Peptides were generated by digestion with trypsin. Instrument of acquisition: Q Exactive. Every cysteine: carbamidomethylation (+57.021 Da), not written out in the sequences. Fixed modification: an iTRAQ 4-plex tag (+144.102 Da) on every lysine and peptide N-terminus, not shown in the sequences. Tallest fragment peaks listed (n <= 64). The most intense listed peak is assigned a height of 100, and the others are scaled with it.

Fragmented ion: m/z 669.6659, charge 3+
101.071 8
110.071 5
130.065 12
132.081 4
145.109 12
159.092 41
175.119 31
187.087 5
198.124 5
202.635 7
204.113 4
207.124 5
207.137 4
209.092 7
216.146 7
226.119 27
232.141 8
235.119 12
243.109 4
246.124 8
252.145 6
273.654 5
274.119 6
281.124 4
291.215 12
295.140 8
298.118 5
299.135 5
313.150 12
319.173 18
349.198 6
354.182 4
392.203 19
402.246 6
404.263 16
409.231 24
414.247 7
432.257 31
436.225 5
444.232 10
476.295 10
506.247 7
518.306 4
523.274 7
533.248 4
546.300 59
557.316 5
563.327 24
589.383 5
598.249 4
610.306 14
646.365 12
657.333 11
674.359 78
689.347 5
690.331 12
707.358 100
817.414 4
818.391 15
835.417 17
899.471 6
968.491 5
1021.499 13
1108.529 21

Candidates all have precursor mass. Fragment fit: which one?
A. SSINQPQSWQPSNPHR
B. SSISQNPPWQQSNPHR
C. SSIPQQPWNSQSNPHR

A, sequence SSINQPQSWQPSNPHR. Compare the matched b and y ions: 15 for A, 7 for B and 7 for C.

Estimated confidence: 99%
Annotation: 707.358 (y6+); 674.359 (b5+); 546.300 (b4+); 159.092 (imm. W); 432.257 (b3+); 175.119 (y1+); 226.119 (internal-QP); 409.231 (y3+); 1108.529 (y9+); 392.203 (y3-NH3+); 319.173 (b2+); 835.417 (y7+); 404.263 (a3+); 818.391 (y7-NH3+); 610.306 (y5+); 1021.499 (y8+); 690.331 (y6-NH3+); 646.365 (a5+); 313.150 (internal-PQS); 235.119 (internal-PH); 145.109 (tag ion); 657.333 (b5-NH3+); 101.071 (imm. Q); 295.140 (internal-PQS-H2O); 246.124 (internal-SW-CO); 232.141 (b1+); 523.274 (y4+); 506.247 (y4-NH3+); 414.247 (b3-H2O+); 274.119 (internal-SW); 899.471 (b7+); 207.124 (internal-PH-CO); 689.347 (y6-H2O+); 968.491 (b8-H2O+); 110.071 (imm. H); 198.124 (internal-QP-CO); 299.135 (internal-PSN); 533.248 (internal-PSNPH); 817.414 (y7-H2O+); 518.306 (a4+); 354.182 (y6++); 281.124 (internal-PSN-H2O); 243.109 (internal-NQ)